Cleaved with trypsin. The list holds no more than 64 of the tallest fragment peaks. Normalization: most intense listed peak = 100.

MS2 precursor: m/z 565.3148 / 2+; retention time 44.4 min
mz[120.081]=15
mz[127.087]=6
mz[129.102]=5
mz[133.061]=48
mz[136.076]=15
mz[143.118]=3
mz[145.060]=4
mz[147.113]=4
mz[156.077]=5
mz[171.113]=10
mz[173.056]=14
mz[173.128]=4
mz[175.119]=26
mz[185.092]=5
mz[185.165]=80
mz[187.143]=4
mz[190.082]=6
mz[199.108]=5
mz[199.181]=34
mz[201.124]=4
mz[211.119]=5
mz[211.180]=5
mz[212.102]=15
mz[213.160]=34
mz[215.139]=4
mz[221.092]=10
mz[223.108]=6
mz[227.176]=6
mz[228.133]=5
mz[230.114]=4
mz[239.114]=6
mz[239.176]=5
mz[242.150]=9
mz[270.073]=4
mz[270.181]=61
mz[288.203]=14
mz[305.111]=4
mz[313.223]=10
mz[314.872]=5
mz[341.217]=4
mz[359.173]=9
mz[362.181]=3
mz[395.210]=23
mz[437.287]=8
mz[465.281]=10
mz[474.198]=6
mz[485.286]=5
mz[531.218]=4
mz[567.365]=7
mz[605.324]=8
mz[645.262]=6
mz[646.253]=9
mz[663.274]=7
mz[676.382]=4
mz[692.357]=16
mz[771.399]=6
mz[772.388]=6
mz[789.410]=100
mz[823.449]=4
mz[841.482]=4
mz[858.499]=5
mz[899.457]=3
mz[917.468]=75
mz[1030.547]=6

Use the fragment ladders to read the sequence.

The precursor ion (m/z 565.3148, charge 2+) has a neutral mass of 1128.615 Da.

y series | from C-terminus | start H2O + H+ (19.018):
y1 175.119: +156.101 = R
y2 288.203: +113.084 = L/I
y? 605.324: +317.121 = a gap (could be M + W, in either order)
y? 692.357: +87.033 = S
y? 789.410: +97.053 = P
y? 917.468: +128.058 = a gap (could be Q, or A + G, in either order)
y? 1030.547: +113.079 = L/I
From the final y ion to the whole peptide (MH+): 99.08 = V

b-ion ladder, read starting at the N-terminus, from a single proton (1.007):
b2 213.160: +212.153 = a gap (could be L/I + V, in either order)
b3 270.181: +57.021 = G
b4 341.217: +71.036 = A

Putting the steps together: VLGAPS<gap 317.121>LR. This is not a full sequence. Each L may be isoleucine.

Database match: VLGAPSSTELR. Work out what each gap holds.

317.121 = STE (calculated 317.122)
Its calculated mass is 1128.614 Da, and the precursor gives 1128.615.

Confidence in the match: secure, 99%
Fragment annotation: 175.119 (y1 +R), 288.203 (y2 +L), 605.324 (y5 +STE), 692.357 (y6 +S), 789.410 (y7 +P), 395.210 (y7++), 917.468 (y9 +GA), 1030.547 (y10 +L), 213.160 (b2 +VL), 270.181 (b3 +G), 341.217 (b4 +A), 771.399 (y7-H2O), 772.388 (y7-NH3), 899.457 (y9-H2O), 185.165 (a2), 313.223 (a4), 143.118 (int LG-CO), 171.113 (int LG), 185.092 (int PS), 242.150 (int LGA)